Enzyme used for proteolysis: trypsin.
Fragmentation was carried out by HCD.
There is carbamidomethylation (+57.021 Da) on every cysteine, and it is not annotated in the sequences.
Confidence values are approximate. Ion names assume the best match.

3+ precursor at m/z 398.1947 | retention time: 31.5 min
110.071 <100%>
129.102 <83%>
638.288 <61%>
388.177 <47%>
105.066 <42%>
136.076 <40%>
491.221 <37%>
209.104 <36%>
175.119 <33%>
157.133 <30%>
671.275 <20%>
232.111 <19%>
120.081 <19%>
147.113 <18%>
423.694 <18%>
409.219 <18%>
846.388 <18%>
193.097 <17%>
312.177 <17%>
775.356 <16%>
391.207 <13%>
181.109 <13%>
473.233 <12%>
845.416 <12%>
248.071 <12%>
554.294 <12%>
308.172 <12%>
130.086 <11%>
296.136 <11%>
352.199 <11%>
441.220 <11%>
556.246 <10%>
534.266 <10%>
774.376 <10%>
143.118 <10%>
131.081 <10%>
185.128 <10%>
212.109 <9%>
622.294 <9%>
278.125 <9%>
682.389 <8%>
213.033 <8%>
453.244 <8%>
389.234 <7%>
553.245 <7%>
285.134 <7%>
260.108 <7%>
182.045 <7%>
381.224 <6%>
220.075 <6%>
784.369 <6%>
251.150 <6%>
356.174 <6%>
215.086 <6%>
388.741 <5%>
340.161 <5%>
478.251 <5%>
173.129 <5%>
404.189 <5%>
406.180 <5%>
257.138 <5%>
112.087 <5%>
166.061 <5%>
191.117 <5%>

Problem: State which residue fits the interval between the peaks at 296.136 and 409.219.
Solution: It works out to 113.083, which fits leucine or isoleucine (L/I) (residue mass 113.084).

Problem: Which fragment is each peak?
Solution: {"110.071": "imm H", "112.087": "imm R-NH3", "175.119": "y1", "181.109": "a2", "209.104": "b2", "212.109": "y3-H2O(2+)", "278.125": "b3-H2O", "296.136": "b3", "312.177": "y2", "381.224": "a4", "391.207": "b4-H2O", "409.219": "b4", "441.220": "y3", "556.246": "y4", "671.275": "y5"}

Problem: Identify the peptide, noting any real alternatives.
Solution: HASILDDEHR [0.99]

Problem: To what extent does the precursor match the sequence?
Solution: Against the calculated m/z of 398.1950, the error is -0.8 ppm.

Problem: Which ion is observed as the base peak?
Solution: Peak m/z 110.071 -> imm H: the immonium ion of histidine.

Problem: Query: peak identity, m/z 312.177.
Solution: The ion at m/z 312.177 is y2, corresponding to the last 2 residues (HR), charge 1+.